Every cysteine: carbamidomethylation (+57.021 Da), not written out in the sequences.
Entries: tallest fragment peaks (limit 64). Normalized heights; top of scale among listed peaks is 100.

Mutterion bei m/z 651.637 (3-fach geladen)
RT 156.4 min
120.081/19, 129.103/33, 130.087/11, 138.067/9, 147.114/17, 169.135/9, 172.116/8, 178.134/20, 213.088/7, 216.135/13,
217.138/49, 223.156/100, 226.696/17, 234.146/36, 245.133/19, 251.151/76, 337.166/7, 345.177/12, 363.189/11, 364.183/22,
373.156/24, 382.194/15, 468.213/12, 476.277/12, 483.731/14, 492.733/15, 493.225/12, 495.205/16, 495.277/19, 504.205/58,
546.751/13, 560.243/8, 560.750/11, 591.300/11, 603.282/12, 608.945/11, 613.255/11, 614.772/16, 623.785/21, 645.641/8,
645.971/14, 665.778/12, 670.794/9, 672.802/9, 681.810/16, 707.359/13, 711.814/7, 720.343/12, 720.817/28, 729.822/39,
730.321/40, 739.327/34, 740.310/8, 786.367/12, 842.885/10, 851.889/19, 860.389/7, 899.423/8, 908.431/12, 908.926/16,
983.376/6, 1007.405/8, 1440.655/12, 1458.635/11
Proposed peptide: HLMLPDFDLLEDIESK and a calcium ion in place of two protons (+37.947 Da), position not fixed by the fragments - probable, 90%
Protein: X-ray repair cross-complementing protein 5 (XRCC5, P13010)
Protein positions: 82-97
Peak annotations:
mz,ion
223.156,a2
251.151,b2
504.205,b8++
217.138,internal LM-CO
730.321,b12-H2O++
729.822,y12++
234.146,y2
739.327,b12++
129.103,y1-H2O
720.817,y12-H2O++
364.183,b3-H2O
623.785,y10++
120.081,immonium F
495.277,b4
245.133,internal LM
851.889,y14++
147.114,y1
681.810,b11++
614.772,y10-H2O++
495.205,b8-H2O++
908.926,y15++ isotope
382.194,b3
645.971,p-NH3+++
707.359,b6
216.135,y2-H2O
786.367,y13++
908.431,y15++
720.343,y6
345.177,y3-H2O
476.277,y4
1458.635,y12
560.750,b9++
363.189,y3
130.087,y1-NH3
591.300,y5
842.885,y14-H2O++
672.802,b11-H2O++
899.423,y15-H2O++
645.641,p-H2O+++
1007.405,b8
860.389,b14++
213.088,internal PD

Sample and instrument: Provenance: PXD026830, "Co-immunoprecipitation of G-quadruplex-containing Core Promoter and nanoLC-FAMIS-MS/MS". The specimen is from Homo sapiens. Recorded for this sample: strain: HEK293T; material: nuclear extract; extract: pull-down with biotinylated G4-containing core promoter DNA; treatment: vehicle (DMSO). The proteins had been digested by trypsin. The spectra come from Orbitrap Exploris 480, and fragmentation was by HCD.